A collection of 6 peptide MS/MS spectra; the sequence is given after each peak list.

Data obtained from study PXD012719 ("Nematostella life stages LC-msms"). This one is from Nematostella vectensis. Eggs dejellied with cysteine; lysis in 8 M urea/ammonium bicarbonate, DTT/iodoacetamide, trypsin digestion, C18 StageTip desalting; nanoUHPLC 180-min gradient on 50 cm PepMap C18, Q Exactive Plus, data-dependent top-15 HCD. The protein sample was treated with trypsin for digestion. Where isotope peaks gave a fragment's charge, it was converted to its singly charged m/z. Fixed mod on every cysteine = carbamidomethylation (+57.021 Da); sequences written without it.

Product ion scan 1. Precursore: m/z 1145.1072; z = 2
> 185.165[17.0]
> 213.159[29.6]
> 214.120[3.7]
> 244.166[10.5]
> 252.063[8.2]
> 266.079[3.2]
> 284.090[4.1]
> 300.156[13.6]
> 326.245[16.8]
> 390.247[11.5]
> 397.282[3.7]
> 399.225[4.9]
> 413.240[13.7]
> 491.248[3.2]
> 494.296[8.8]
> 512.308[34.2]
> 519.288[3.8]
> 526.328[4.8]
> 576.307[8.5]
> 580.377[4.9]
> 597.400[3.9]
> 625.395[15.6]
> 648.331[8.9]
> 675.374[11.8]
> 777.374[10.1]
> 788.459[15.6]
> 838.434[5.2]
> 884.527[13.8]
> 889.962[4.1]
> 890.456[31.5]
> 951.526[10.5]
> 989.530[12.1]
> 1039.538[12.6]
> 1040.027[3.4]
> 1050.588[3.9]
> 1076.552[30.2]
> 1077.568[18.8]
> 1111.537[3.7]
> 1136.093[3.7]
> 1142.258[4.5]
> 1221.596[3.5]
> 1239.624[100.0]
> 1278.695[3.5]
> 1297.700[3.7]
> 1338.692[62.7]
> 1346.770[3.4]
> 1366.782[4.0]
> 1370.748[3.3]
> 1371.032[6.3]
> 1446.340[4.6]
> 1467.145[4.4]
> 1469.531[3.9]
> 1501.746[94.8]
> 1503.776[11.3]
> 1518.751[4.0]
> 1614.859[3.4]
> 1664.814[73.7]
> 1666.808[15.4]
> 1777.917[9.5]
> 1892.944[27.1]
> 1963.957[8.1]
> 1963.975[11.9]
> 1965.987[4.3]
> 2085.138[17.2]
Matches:
1. VLLADLYYVYSVLEEESRK (99%)
Matched intensity: 74% | Organism: Nematostella vectensis | Order taken from the database: V1-L2, S17-K19
Ions assigned:
> 185.165[17.0] a(2)
> 213.159[29.6] b(2)
> 214.120[3.7] n/a
> 244.166[10.5] n/a
> 252.063[8.2] n/a
> 266.079[3.2] n/a
> 284.090[4.1] n/a
> 300.156[13.6] int(LAD)
> 326.245[16.8] b(3)
> 390.247[11.5] y(3)
> 397.282[3.7] b(4)
> 399.225[4.9] n/a
> 413.240[13.7] int(LLAD)
> 491.248[3.2] n/a
> 494.296[8.8] b(5)-H2O
> 512.308[34.2] b(5)
> 519.288[3.8] y(4)
> 526.328[4.8] n/a
> 576.307[8.5] n/a
> 580.377[4.9] n/a
> 597.400[3.9] a(6)
> 625.395[15.6] b(6)
> 648.331[8.9] y(5)
> 675.374[11.8] n/a
> 777.374[10.1] y(6)
> 788.459[15.6] b(7)
> 838.434[5.2] n/a
> 884.527[13.8] n/a
> 889.962[4.1] n/a
> 890.456[31.5] y(7)
> 951.526[10.5] b(8)
> 989.530[12.1] y(8)
> 1039.538[12.6] n/a
> 1040.027[3.4] n/a
> 1050.588[3.9] b(9)
> 1076.552[30.2] y(9)
> 1077.568[18.8] n/a
> 1111.537[3.7] n/a
> 1136.093[3.7] p-H2O^2
> 1142.258[4.5] n/a
> 1221.596[3.5] y(10)-H2O
> 1239.624[100.0] y(10)
> 1278.695[3.5] n/a
> 1297.700[3.7] n/a
> 1338.692[62.7] y(11)
> 1346.770[3.4] n/a
> 1366.782[4.0] n/a
> 1370.748[3.3] n/a
> 1371.032[6.3] n/a
> 1446.340[4.6] n/a
> 1467.145[4.4] n/a
> 1469.531[3.9] n/a
> 1501.746[94.8] y(12)
> 1503.776[11.3] n/a
> 1518.751[4.0] n/a
> 1614.859[3.4] n/a
> 1664.814[73.7] y(13)
> 1666.808[15.4] n/a
> 1777.917[9.5] y(14)
> 1892.944[27.1] y(15)
> 1963.957[8.1] y(16)
> 1963.975[11.9] n/a
> 1965.987[4.3] n/a
> 2085.138[17.2] n/a

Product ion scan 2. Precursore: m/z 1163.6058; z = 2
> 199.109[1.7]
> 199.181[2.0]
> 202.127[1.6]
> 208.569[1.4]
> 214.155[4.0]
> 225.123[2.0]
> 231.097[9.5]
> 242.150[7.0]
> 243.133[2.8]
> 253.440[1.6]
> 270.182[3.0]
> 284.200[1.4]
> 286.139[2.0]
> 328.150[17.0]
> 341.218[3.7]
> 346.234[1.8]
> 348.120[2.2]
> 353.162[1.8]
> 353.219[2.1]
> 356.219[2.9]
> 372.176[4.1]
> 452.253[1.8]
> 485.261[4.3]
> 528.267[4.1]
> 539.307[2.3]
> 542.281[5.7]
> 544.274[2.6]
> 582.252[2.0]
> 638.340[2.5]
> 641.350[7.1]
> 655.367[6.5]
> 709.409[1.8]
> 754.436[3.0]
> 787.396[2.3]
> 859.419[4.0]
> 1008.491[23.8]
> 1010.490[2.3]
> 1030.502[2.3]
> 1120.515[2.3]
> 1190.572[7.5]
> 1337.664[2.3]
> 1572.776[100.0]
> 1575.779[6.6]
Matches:
1. IIEELGVPWVSMLSLDSFYK (90%)
Matched intensity: 53% | Organism: Nematostella vectensis | Order taken from the database: I1-E3, L5-G6, P8-V10, S11-L13, S14-D16, S17-K20
Ions assigned:
> 199.109[1.7] n/a
> 199.181[2.0] a(2)
> 202.127[1.6] n/a
> 208.569[1.4] n/a
> 214.155[4.0] n/a
> 225.123[2.0] int(IE-H2O)
> 231.097[9.5] n/a
> 242.150[7.0] n/a
> 243.133[2.8] int(IE)
> 253.440[1.6] n/a
> 270.182[3.0] int(LGV)
> 284.200[1.4] n/a
> 286.139[2.0] n/a
> 328.150[17.0] n/a
> 341.218[3.7] n/a
> 346.234[1.8] n/a
> 348.120[2.2] n/a
> 353.162[1.8] n/a
> 353.219[2.1] n/a
> 356.219[2.9] b(3)
> 372.176[4.1] int(IEE)
> 452.253[1.8] n/a
> 485.261[4.3] b(4)
> 528.267[4.1] n/a
> 539.307[2.3] n/a
> 542.281[5.7] n/a
> 544.274[2.6] y(4)
> 582.252[2.0] n/a
> 638.340[2.5] n/a
> 641.350[7.1] n/a
> 655.367[6.5] b(6)
> 709.409[1.8] n/a
> 754.436[3.0] b(7)
> 787.396[2.3] n/a
> 859.419[4.0] y(7)
> 1008.491[23.8] n/a
> 1010.490[2.3] n/a
> 1030.502[2.3] n/a
> 1120.515[2.3] n/a
> 1190.572[7.5] y(10)
> 1337.664[2.3] n/a
> 1572.776[100.0] y(13)
> 1575.779[6.6] n/a

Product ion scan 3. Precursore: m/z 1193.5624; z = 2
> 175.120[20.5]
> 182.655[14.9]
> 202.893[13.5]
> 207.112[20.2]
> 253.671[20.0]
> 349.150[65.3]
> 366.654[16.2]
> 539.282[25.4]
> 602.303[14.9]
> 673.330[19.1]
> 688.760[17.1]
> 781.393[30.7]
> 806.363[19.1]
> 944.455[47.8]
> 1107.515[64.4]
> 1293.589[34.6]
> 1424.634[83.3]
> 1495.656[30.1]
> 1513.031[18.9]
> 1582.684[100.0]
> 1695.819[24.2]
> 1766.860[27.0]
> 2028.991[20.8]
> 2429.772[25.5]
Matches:
1. AYNLGTALSAMWYYNQTYQK (90%)
Matched intensity: 69% | Organism: Nematostella vectensis | Order taken from the database: A1-N3, L4-L8, N15-Q16, T17-K20
Ions assigned:
> 175.120[20.5] n/a
> 182.655[14.9] n/a
> 202.893[13.5] n/a
> 207.112[20.2] a(2)
> 253.671[20.0] n/a
> 349.150[65.3] b(3)
> 366.654[16.2] n/a
> 539.282[25.4] y(4)
> 602.303[14.9] b(6)-H2O
> 673.330[19.1] b(7)-H2O
> 688.760[17.1] n/a
> 781.393[30.7] y(6)
> 806.363[19.1] n/a
> 944.455[47.8] y(7)
> 1107.515[64.4] y(8)
> 1293.589[34.6] y(9)
> 1424.634[83.3] y(10)
> 1495.656[30.1] y(11)
> 1513.031[18.9] n/a
> 1582.684[100.0] y(12)
> 1695.819[24.2] n/a
> 1766.860[27.0] n/a
> 2028.991[20.8] n/a
> 2429.772[25.5] n/a

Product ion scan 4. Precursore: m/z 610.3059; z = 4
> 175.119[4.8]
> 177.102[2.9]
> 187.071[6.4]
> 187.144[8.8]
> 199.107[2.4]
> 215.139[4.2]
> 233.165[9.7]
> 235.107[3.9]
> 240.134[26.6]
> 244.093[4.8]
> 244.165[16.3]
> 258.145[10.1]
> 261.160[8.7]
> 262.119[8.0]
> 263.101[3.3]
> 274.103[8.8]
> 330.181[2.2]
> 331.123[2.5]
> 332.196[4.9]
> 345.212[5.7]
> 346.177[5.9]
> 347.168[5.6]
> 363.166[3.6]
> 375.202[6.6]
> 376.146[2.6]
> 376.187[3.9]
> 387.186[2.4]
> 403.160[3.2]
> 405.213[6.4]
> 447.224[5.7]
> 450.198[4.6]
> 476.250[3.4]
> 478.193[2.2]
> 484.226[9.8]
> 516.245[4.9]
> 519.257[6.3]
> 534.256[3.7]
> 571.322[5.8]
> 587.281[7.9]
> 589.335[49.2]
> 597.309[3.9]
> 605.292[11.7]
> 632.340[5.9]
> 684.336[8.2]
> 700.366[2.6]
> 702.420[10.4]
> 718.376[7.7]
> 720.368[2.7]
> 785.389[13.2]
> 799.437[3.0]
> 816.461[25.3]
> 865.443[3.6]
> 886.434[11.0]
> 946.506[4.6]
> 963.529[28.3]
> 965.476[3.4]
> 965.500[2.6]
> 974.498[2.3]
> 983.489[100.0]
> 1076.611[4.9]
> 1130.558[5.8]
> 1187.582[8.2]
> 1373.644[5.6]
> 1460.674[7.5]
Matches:
1. SADFLAIFLSGEGFPTTSIHGDR (99%)
Matched intensity: 61% | Order taken from the database: S1-D3, F4-L5, G11-E12, G21-D22
Ions assigned:
> 175.119[4.8] y(1)
> 177.102[2.9] n/a
> 187.071[6.4] int(AD)
> 187.144[8.8] n/a
> 199.107[2.4] int(PT)
> 215.139[4.2] n/a
> 233.165[9.7] int(FL-CO)
> 235.107[3.9] int(DF-CO)
> 240.134[26.6] int(LSG-H2O)
> 244.093[4.8] int(GEG)
> 244.165[16.3] n/a
> 258.145[10.1] int(LSG)
> 261.160[8.7] int(FL)
> 262.119[8.0] n/a
> 263.101[3.3] int(DF)
> 274.103[8.8] b(3)
> 330.181[2.2] n/a
> 331.123[2.5] int(SGEG)
> 332.196[4.9] int(FLA)
> 345.212[5.7] n/a
> 346.177[5.9] int(FPT)
> 347.168[5.6] y(3)
> 363.166[3.6] n/a
> 375.202[6.6] n/a
> 376.146[2.6] n/a
> 376.187[3.9] int(DFL)
> 387.186[2.4] int(LSGE)
> 403.160[3.2] b(4)-H2O
> 405.213[6.4] int(FLSG)
> 447.224[5.7] int(ADFL)
> 450.198[4.6] n/a
> 476.250[3.4] n/a
> 478.193[2.2] n/a
> 484.226[9.8] y(4)
> 516.245[4.9] b(5)-H2O
> 519.257[6.3] n/a
> 534.256[3.7] b(5)
> 571.322[5.8] n/a
> 587.281[7.9] b(6)-H2O
> 589.335[49.2] n/a
> 597.309[3.9] y(5)
> 605.292[11.7] b(6)
> 632.340[5.9] n/a
> 684.336[8.2] y(6)
> 700.366[2.6] b(7)-H2O
> 702.420[10.4] n/a
> 718.376[7.7] b(7)
> 720.368[2.7] n/a
> 785.389[13.2] y(7)
> 799.437[3.0] n/a
> 816.461[25.3] n/a
> 865.443[3.6] b(8)
> 886.434[11.0] y(8)
> 946.506[4.6] n/a
> 963.529[28.3] n/a
> 965.476[3.4] y(9)-H2O
> 965.500[2.6] n/a
> 974.498[2.3] n/a
> 983.489[100.0] y(9)
> 1076.611[4.9] n/a
> 1130.558[5.8] y(10)
> 1187.582[8.2] y(11)
> 1373.644[5.6] y(13)
> 1460.674[7.5] y(14)

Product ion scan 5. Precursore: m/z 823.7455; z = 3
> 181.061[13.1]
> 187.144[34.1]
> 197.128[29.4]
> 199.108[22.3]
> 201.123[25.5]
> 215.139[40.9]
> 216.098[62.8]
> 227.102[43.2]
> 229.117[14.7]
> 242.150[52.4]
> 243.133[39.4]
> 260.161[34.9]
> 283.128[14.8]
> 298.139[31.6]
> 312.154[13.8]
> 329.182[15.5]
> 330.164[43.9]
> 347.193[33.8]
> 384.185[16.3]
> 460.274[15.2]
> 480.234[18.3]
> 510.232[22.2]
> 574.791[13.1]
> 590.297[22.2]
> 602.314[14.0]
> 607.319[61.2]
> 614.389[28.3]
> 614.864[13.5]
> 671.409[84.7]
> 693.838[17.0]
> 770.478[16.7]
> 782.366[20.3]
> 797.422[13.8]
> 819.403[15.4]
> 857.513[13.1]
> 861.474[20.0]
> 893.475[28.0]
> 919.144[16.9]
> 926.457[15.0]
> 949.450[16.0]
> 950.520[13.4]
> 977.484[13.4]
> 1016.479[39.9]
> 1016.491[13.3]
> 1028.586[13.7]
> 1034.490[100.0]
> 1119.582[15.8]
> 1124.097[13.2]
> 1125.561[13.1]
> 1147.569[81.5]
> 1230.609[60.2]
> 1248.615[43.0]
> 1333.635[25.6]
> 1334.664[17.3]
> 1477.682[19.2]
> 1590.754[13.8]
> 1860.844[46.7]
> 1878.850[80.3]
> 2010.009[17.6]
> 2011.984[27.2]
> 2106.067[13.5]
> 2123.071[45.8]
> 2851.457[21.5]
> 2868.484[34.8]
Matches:
1. QLHVEPDGTGLTCSLSNSILSQL (98%)
Matched intensity: 63% | Organism: Nematostella vectensis | Order taken from the database: Q1-L2, H3-E5, P6-D7, G8-T9, C13-L15, S16-I19, Q22-L23
Ions assigned:
> 181.061[13.1] n/a
> 187.144[34.1] int(LT-CO)
> 197.128[29.4] int(LT-H2O)
> 199.108[22.3] int(EP-CO)
> 201.123[25.5] int(SL)
> 215.139[40.9] int(LT)
> 216.098[62.8] int(SQ)
> 227.102[43.2] int(EP)
> 229.117[14.7] int(VE)
> 242.150[52.4] b(2)
> 243.133[39.4] y(2)-NH3
> 260.161[34.9] y(2)
> 283.128[14.8] n/a
> 298.139[31.6] n/a
> 312.154[13.8] n/a
> 329.182[15.5] y(3)-H2O
> 330.164[43.9] y(3)-NH3
> 347.193[33.8] y(3)
> 384.185[16.3] n/a
> 460.274[15.2] y(4)
> 480.234[18.3] b(9)-H2O^2
> 510.232[22.2] n/a
> 574.791[13.1] n/a
> 590.297[22.2] b(5)-NH3
> 602.314[14.0] n/a
> 607.319[61.2] b(5)
> 614.389[28.3] n/a
> 614.864[13.5] n/a
> 671.409[84.7] n/a
> 693.838[17.0] n/a
> 770.478[16.7] n/a
> 782.366[20.3] n/a
> 797.422[13.8] n/a
> 819.403[15.4] b(7)
> 857.513[13.1] n/a
> 861.474[20.0] y(8)
> 893.475[28.0] n/a
> 919.144[16.9] n/a
> 926.457[15.0] n/a
> 949.450[16.0] n/a
> 950.520[13.4] n/a
> 977.484[13.4] b(9)
> 1016.479[39.9] b(10)-H2O
> 1016.491[13.3] n/a
> 1028.586[13.7] n/a
> 1034.490[100.0] b(10)
> 1119.582[15.8] a(11)
> 1124.097[13.2] n/a
> 1125.561[13.1] n/a
> 1147.569[81.5] b(11)
> 1230.609[60.2] b(12)-H2O
> 1248.615[43.0] b(12)
> 1333.635[25.6] n/a
> 1334.664[17.3] n/a
> 1477.682[19.2] b(14)-H2O
> 1590.754[13.8] b(15)-H2O
> 1860.844[46.7] n/a
> 1878.850[80.3] b(18)-H2O
> 2010.009[17.6] n/a
> 2011.984[27.2] n/a
> 2106.067[13.5] n/a
> 2123.071[45.8] b(20)
> 2851.457[21.5] n/a
> 2868.484[34.8] n/a

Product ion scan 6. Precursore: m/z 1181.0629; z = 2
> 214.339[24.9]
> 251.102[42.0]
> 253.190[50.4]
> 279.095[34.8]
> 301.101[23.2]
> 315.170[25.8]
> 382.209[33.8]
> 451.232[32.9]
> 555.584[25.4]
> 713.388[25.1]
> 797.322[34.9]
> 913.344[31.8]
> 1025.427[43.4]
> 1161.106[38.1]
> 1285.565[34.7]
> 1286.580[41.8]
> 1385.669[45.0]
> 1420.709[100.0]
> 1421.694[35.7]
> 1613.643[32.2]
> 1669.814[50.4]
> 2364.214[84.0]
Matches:
1. DYFPAVNGIVFIIDCADFER (90%)
Matched intensity: 25% | Organism: Nematostella vectensis | Order taken from the database: D1-Y2, F3-V10, F11-I12, I13-D14, C15-D17, F18-R20
Ions assigned:
> 214.339[24.9] n/a
> 251.102[42.0] a(2)
> 253.190[50.4] n/a
> 279.095[34.8] b(2)
> 301.101[23.2] n/a
> 315.170[25.8] n/a
> 382.209[33.8] n/a
> 451.232[32.9] y(3)
> 555.584[25.4] n/a
> 713.388[25.1] n/a
> 797.322[34.9] y(6)
> 913.344[31.8] n/a
> 1025.427[43.4] y(8)
> 1161.106[38.1] n/a
> 1285.565[34.7] y(10)
> 1286.580[41.8] n/a
> 1385.669[45.0] n/a
> 1420.709[100.0] n/a
> 1421.694[35.7] n/a
> 1613.643[32.2] n/a
> 1669.814[50.4] n/a
> 2364.214[84.0] n/a